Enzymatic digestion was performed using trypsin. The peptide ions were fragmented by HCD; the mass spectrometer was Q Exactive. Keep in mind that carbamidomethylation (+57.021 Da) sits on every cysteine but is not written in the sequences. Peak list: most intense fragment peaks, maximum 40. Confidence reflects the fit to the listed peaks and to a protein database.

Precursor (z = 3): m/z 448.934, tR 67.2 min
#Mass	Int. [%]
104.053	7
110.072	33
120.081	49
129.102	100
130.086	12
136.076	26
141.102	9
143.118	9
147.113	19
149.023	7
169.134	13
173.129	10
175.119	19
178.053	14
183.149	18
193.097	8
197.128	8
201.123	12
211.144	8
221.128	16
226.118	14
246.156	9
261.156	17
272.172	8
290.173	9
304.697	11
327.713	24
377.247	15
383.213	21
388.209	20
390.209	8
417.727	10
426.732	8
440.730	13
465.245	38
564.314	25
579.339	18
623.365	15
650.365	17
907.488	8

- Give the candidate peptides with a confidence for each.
  VPLKETIVGFNK
Probability correct: 0.99

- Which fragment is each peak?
  y1 at 147.113 | y2 at 261.156 | y4 at 465.245 | y5 at 564.314 | y8 at 907.488 | y11(2+) at 623.365 | b2 at 197.128 | y1-18 at 129.102 | y1-17 at 130.086 | b4-17(2+) at 211.144 | a2 at 169.134 | imm(F) at 120.081

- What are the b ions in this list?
  b2.

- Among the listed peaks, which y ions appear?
  y1, y2, y4, y5, y8 and y11.

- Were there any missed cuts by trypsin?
  Yes; the enzyme missed 1, after K4.

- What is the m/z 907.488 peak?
  m/z 907.488 = y8; the last 8 residues (ETIVGFNK), charge 1+.